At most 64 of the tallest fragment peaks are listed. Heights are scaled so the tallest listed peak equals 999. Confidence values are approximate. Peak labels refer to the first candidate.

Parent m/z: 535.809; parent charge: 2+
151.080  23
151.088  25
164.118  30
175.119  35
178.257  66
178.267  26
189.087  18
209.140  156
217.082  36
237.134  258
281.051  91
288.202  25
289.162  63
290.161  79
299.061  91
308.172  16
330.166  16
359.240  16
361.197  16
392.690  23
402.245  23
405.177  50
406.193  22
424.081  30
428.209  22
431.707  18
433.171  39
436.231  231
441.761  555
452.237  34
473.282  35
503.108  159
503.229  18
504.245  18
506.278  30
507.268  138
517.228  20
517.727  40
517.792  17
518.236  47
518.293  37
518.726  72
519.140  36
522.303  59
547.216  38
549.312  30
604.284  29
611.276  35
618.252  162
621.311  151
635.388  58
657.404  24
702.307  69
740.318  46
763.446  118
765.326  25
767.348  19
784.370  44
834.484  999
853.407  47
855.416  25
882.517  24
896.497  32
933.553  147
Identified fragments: y1 at 175.119, y2 at 288.202, y3 at 359.240, y4 at 522.303, y5 at 635.388, y6 at 763.446, y7 at 834.484, y8 at 933.553, b2 at 237.134, b3 at 308.172, b4 at 436.231, b5 at 549.312, b8 at 896.497, b3-H2O at 290.161, a2 at 209.140
Match: HVAQIYAIR (0.99)
Mods: none; Chemical formula: C49H79N15O12; Explained intensity: 45%; Backbone bonds with an ion: 8 of 8; Organism: Homo sapiens; Observed mass: 1069.603 Da
Likely interfering peptide: ESAYNAFNR, 2+, precursor 536.25. Ions: b2 at 217.082, y2 at 289.162, y4 at 507.268, y5 at 621.311, y6 at 784.370, y7 at 855.416

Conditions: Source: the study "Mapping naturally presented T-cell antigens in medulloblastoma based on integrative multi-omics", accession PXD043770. Organism(s): Homo sapiens. Conditions of this sample: material: brain tumor tissue; clinical group: medulloblastoma; extract: HLA class I immunoprecipitation (W6/32). Digestion enzyme: none used. Instrument and fragmentation method: Orbitrap Fusion Lumos, CID.